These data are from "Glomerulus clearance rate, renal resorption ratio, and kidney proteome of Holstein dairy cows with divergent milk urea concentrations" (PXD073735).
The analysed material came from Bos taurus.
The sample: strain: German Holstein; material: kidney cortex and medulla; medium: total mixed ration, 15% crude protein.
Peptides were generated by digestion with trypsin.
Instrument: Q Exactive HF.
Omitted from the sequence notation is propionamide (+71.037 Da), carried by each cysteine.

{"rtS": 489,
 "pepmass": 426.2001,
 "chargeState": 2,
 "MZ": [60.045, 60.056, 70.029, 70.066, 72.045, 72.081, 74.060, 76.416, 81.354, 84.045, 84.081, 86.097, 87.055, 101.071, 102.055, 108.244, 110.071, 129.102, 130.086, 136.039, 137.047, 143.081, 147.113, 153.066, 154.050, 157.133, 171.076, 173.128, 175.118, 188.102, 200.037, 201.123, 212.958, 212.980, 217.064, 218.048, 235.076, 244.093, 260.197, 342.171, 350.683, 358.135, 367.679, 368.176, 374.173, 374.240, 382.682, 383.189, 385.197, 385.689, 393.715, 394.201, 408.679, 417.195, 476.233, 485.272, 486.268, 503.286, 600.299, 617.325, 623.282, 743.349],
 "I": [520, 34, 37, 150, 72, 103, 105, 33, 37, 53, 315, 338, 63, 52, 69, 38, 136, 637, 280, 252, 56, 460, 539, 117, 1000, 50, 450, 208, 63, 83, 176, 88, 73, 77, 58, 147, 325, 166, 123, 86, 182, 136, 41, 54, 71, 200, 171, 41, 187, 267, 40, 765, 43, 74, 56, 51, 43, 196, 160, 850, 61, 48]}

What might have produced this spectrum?
SM(ox)NENLK
Match confidence: 99%

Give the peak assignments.
617.33	y5
394.20	parent-CH4SO++
129.10	y1-H2O
147.11	y1
60.05	a1
171.08	b2-CH4SO
86.10	imm. L/I
235.08	b2
84.08	imm. K-NH3
130.09	y1-NH3
374.24	y3
503.29	y4
350.68	y6-CH4SO++
382.68	y6++
600.30	y5-NH3
358.14	internal NEN
260.20	y2
417.20	parent-H2O++
374.17	y6-NH3++
102.06	imm. E
87.06	imm. N
217.06	b2-H2O
84.05	imm. E-H2O
485.27	y4-H2O